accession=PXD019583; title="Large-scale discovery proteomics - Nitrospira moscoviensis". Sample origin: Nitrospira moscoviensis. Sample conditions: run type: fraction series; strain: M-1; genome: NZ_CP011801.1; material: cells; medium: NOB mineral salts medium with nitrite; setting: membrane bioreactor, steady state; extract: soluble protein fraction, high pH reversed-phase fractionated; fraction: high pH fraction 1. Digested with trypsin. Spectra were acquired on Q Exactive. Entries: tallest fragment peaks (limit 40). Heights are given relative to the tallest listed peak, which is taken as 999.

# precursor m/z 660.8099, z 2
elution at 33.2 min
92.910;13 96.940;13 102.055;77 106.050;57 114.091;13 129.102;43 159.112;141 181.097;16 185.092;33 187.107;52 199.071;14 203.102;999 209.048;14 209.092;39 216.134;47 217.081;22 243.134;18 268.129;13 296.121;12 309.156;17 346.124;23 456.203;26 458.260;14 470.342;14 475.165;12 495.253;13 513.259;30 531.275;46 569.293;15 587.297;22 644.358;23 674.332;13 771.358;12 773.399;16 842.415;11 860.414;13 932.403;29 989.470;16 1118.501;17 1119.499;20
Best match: SVSKELESEEPS (firm, 99%)
PTMs: none; Calculated mass: 1319.6093 Da; Mass error: -3.0 ppm; Intensity explained: 81%; Taxon: Nitrospira moscoviensis; Neutral mass: 1319.605 Da; Order taken from the database: S1-V2, S3-E5, S8-E9
Ion assignments:
* 102.06 = imm E
* 106.05 = y1
* 159.11 = a2
* 185.09 = y2-H2O
* 187.11 = b2
* 199.07 = internal ES-H2O
* 203.10 = y2
* 216.13 = internal SK
* 217.08 = internal ES
* 243.13 = internal EL
* 346.12 = internal ESE
* 458.26 = internal SKEL
* 475.17 = internal ESEE
* 513.26 = b5-H2O
* 531.28 = b5
* 644.36 = b6
* 773.40 = b7
* 842.42 = b8-H2O
* 989.47 = b9